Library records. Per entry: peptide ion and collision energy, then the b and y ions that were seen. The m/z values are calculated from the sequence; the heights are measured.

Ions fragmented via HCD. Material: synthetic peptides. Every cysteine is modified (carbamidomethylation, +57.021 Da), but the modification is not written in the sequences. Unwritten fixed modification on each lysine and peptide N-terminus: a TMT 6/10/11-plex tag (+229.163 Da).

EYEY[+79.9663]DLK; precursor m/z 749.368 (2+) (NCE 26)
m/z=359.21, I=45 = b1+
m/z=376.28, I=30 = y1+
m/z=489.36, I=100 = y2+
m/z=522.28, I=16 = b2+
m/z=570.26, I=3 = y6++
m/z=604.39, I=5 = y3+
m/z=651.32, I=14 = b3+
m/z=847.42, I=11 = y4+
m/z=894.35, I=4 = b4+
m/z=976.46, I=8 = y5+
m/z=1009.38, I=54 = b5+
m/z=1122.46, I=11 = b6+
m/z=1139.52, I=19 = y6+

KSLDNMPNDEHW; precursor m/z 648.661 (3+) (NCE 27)
m/z=205.10, I=10 = y1+
m/z=294.22, I=4 = b1++
m/z=337.73, I=2 = b2++
m/z=342.16, I=53 = y2+
m/z=394.28, I=7 = b3++
m/z=399.16, I=1 = y6++
m/z=451.79, I=69 = b4++
m/z=471.20, I=27 = y3+
m/z=508.81, I=15 = b5++
m/z=574.33, I=51 = b6++
m/z=622.86, I=2 = b7++
m/z=679.88, I=9 = b8++
m/z=737.39, I=84 = b9++
m/z=797.32, I=7 = y6+
m/z=801.91, I=100 = b10++
m/z=870.44, I=7 = b11++
m/z=902.57, I=1 = b4+
m/z=1042.40, I=6 = y8+
m/z=1147.65, I=4 = b6+

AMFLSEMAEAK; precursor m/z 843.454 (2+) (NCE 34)
m/z=301.21, I=95 = b1+
m/z=376.28, I=87 = y1+
m/z=432.25, I=95 = b2+
m/z=447.31, I=99 = y2+
m/z=576.36, I=42 = y3+
m/z=579.32, I=100 = b3+
m/z=647.39, I=48 = y4+
m/z=692.40, I=69 = b4+
m/z=778.43, I=52 = y5+
m/z=779.43, I=40 = b5+
m/z=907.48, I=30 = y6+
m/z=908.47, I=57 = b6+
m/z=994.51, I=71 = y7+
m/z=1039.52, I=33 = b7+
m/z=1107.59, I=35 = y8+
m/z=1110.55, I=27 = b8+
m/z=1239.60, I=33 = b9+
m/z=1254.66, I=25 = y9+
m/z=1310.63, I=11 = b10+
m/z=1385.70, I=19 = y10+

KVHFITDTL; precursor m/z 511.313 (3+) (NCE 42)
m/z=132.10, I=9 = y1+
m/z=233.15, I=5 = y2+
m/z=294.22, I=5 = b1++
m/z=343.75, I=13 = b2++
m/z=412.28, I=100 = b3++
m/z=485.82, I=39 = b4++
m/z=542.36, I=7 = b5++
m/z=587.43, I=4 = b1+
m/z=592.88, I=2 = b6++
m/z=650.39, I=9 = b7++
m/z=686.50, I=3 = b2+
m/z=823.56, I=2 = b3+

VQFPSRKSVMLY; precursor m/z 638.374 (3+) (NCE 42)
m/z=182.08, I=21 = y1+
m/z=295.17, I=12 = y2+
m/z=329.24, I=62 = b1+
m/z=457.30, I=100 = b2+
m/z=472.78, I=4 = b6++
m/z=563.34, I=3 = y7++
m/z=604.37, I=74 = b3+
m/z=651.41, I=14 = b7++
m/z=655.38, I=10 = y9++
m/z=694.92, I=9 = b8++
m/z=701.42, I=3 = b4+
m/z=728.91, I=9 = y10++
m/z=744.46, I=9 = b9++
m/z=788.45, I=19 = b5+
m/z=792.94, I=16 = y11++
m/z=809.98, I=7 = b10++
m/z=944.55, I=9 = b6+
m/z=969.56, I=7 = y6+
m/z=1309.75, I=11 = y9+
m/z=1456.82, I=4 = y10+
m/z=1584.88, I=9 = y11+

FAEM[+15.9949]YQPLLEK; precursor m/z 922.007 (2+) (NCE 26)
m/z=376.28, I=45 = y1+
m/z=377.24, I=24 = b1+
m/z=448.28, I=18 = b2+
m/z=505.32, I=29 = y2+
m/z=577.32, I=33 = b3+
m/z=618.40, I=19 = y3+
m/z=724.35, I=16 = b4+
m/z=731.49, I=2 = y4+
m/z=828.54, I=100 = y5+
m/z=887.42, I=19 = b5+
m/z=956.60, I=20 = y6+
m/z=1015.48, I=61 = b6+
m/z=1119.66, I=18 = y7+
m/z=1225.61, I=8 = b8+
m/z=1266.70, I=11 = y8+
m/z=1338.70, I=14 = b9+
m/z=1395.74, I=8 = y9+
m/z=1466.78, I=13 = y10+
m/z=1467.74, I=23 = b10+